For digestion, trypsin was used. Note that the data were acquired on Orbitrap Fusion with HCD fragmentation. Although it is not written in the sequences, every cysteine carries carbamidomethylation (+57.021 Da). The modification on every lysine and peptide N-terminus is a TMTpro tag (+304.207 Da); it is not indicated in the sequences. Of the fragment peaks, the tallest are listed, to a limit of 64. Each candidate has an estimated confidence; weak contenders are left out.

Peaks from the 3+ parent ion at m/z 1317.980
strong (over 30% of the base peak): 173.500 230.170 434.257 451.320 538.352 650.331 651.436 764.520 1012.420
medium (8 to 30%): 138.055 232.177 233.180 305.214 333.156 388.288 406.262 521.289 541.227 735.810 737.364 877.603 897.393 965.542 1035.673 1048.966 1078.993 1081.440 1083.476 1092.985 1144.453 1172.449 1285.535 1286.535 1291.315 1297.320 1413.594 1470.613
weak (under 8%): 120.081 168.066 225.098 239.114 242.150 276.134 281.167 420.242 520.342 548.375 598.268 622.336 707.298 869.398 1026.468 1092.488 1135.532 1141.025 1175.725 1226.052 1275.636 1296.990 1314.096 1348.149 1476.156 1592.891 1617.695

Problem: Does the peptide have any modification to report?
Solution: Yes, it is modified: oxidation on M25.

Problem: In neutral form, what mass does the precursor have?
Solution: By the relation M = (m/z − 1.00728) × 3, M is 3950.918 Da.

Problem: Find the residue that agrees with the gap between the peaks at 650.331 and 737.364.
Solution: They sit 87.033 apart, and that matches serine (S) (residue mass 87.032).

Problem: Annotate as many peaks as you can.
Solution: 451.320 is y1 +K | 538.352 is y2 +S | 651.436 is y3 +I | 764.520 is y4 +L | 877.603 is y5 +L | 1035.673 is y7 +GT | 434.257 is b1 +E | 521.289 is b2 +S | 650.331 is b3 +E | 737.364 is b4 +S | 897.393 is b5 +C | 1012.420 is b6 +D | 1172.449 is b7 +C | 1285.535 is b8 +L | 1413.594 is b9 +Q | 1470.613 is b10 +G | 1617.695 is b11 +F | 1048.966 is b15²⁺ | 1092.488 is b16²⁺ +S | 520.342 is y2-H2O | 1175.725 is y9-CH4SO | 1083.476 is b16-H2O²⁺ | 1226.052 is b20-NH3²⁺ | 406.262 is a1 | 622.336 is a3 | 869.398 is a5 | 1144.453 is a7 | 225.098 is internal HS | 239.114 is internal TH | 242.150 is internal LQ | 276.134 is internal FQ | 333.156 is internal QGF | 120.081 is immonium F | 305.214 is whole tag | 1092.985 is b16²⁺ 13C | 1286.535 is b8 13C

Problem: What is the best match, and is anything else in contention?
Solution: ESESCDCLQGFQLTHSLGGGTGSGM[+15.9949]GTLLISK
Confidence: almost certain
Close rivals: none close

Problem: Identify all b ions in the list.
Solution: b1, b2, b3, b4, b5, b6, b7, b8, b9, b10, b11, b15 and b16.

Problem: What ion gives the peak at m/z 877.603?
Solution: The ion y5 gives the peak at m/z 877.603; it corresponds to the last 5 residues (LLISK), charge 1+.